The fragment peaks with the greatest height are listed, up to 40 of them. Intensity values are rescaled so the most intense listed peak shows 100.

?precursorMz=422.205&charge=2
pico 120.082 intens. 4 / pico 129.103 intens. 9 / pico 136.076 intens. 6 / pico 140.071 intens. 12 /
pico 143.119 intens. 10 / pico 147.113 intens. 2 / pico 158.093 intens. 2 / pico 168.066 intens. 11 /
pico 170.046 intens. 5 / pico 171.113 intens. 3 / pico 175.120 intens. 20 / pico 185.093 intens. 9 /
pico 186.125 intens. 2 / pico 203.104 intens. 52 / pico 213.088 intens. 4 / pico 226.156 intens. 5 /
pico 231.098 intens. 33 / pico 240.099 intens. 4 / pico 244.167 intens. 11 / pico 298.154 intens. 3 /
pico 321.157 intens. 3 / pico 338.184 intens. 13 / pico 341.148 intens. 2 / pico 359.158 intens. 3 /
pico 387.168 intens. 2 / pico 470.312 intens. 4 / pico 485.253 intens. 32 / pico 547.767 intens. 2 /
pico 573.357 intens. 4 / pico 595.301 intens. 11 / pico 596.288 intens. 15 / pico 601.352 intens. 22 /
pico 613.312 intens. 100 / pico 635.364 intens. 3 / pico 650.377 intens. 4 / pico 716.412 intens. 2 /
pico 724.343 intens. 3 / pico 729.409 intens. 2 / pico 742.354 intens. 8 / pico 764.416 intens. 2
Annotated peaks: 175.120: y1+ +R, 338.184: y2+ +Y, 485.253: y3+ +F, 613.312: y4+ +Q, 742.354: y5+ +E, 231.098: b2+ +TE, 359.158: b3+ +Q, 158.093: y1-NH3+, 321.157: y2-NH3+, 595.301: y4-H2O+, 596.288: y4-NH3+, 724.343: y5-H2O+, 213.088: b2-H2O+, 341.148: b3-H2O+, 203.104: a2+, 120.082: F immonium, 136.076: Y immonium
Proposed peptide: TEQFYR 0.99
Modifications: none; Theoretical neutral mass: 842.3923 Da; From protein: Ribosomal L1 domain-containing protein 1 (RSL1D1, O76021); Position in protein: 110-115; Measured neutral mass: 842.395 Da; Residues whose order the peaks leave open: none

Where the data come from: The sample analysed here came from Homo sapiens. Proteins were digested with trypsin. How were the ions fragmented? By HCD.